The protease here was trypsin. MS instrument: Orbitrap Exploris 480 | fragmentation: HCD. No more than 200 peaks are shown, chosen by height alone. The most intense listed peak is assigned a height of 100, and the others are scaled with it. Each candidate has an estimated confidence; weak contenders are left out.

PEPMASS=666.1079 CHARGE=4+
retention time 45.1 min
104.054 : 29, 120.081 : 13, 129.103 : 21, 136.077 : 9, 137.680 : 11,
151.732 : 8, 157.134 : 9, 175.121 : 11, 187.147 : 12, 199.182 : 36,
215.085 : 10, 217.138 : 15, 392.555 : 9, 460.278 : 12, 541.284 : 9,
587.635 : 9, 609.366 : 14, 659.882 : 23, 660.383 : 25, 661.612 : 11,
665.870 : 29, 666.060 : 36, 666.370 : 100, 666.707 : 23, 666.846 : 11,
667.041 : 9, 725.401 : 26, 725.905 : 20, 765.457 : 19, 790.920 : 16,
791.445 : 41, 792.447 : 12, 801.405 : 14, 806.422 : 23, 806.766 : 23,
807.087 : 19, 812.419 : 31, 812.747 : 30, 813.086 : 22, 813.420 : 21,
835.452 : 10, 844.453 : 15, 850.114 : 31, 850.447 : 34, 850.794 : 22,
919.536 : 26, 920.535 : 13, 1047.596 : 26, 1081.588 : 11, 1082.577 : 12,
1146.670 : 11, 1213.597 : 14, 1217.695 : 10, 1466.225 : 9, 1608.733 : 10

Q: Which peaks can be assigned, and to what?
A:
- y1 +R, 175.12
- y6, 791.45
- y7 +K, 919.54
- y7++, 460.28
- y8 +Q, 1047.60
- y9 +V, 1146.67
- y10 +A, 1217.70
- y10++, 609.37
- y11++ +T, 659.88
- y12++ +M, 725.40
- y13++ +M, 790.92
- y21+++, 812.42
- y22+++ +L, 850.11
- b7, 765.46
- b10 +NSD, 1081.59
- b10++, 541.28
- a2, 199.18
- p-H2O++++, 661.61
- imm M, 104.05
- imm F, 120.08
- y11++ isotope, 660.38
- y12++ isotope, 725.91
- y6 isotope, 792.45
- y21+++ isotope, 812.75
- y21+++ 2nd isotope, 813.09
- y21+++ 3rd isotope, 813.42
- y22+++ isotope, 850.45
- y7 isotope, 920.54

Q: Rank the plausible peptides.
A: ILARVPDNSDMMTAVQKFENLLR
P(correct): 99%
Other contenders: none

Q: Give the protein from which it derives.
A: Periplasmic binding protein domain (DEACI_1349, A0A8S0WXK9), residues 197 to 219.

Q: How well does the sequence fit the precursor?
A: The computed m/z is 666.1017; the error is therefore +9.3 ppm.

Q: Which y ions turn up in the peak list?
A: y1, y6, y7, y8, y9, y10, y11, y12, y13, y21 and y22.